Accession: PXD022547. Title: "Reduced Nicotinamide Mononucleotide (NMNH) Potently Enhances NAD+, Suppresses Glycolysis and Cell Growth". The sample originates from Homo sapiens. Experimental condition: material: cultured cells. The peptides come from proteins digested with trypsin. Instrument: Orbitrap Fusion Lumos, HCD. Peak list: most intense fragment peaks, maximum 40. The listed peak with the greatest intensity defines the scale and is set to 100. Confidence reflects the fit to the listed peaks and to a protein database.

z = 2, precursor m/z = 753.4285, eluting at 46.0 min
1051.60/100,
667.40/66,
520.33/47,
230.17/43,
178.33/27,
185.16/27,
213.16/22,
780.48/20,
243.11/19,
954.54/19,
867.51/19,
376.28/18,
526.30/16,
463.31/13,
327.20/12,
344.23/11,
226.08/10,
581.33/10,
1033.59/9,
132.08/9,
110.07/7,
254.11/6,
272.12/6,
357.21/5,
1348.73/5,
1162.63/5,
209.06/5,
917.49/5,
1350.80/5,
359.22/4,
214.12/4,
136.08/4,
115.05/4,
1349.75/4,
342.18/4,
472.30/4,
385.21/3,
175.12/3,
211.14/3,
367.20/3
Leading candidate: IVNQPSSLFGSK[TMT6plex]
How sure: 99%
Elemental formula: C65[13C]4H113N16[15N]O20 | Theoretical neutral mass: 1504.8452 Da | Mass error: -1.8 ppm | Explained intensity: 81% | Cleavages seen: 10 of 11 | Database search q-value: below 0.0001 | Species: Homo sapiens | Precursor neutral mass: 1504.842 Da
Peak assignments: 185.16 (a2) | 213.16 (b2) | 214.12 (int(VN)) | 230.17 (tag ion) | 243.11 (int(NQ)) | 254.11 (int(PSS-H2O)) | 272.12 (int(PSS)) | 327.20 (b3) | 342.18 (int(VNQ)) | 376.28 (y1) | 385.21 (int(PSSL)) | 463.31 (y2) | 520.33 (y3) | 526.30 (y8++) | 581.33 (y9-H2O++) | 667.40 (y4) | 780.48 (y5) | 867.51 (y6) | 954.54 (y7) | 1033.59 (y8-H2O) | 1051.60 (y8) | 1162.63 (y9-NH3)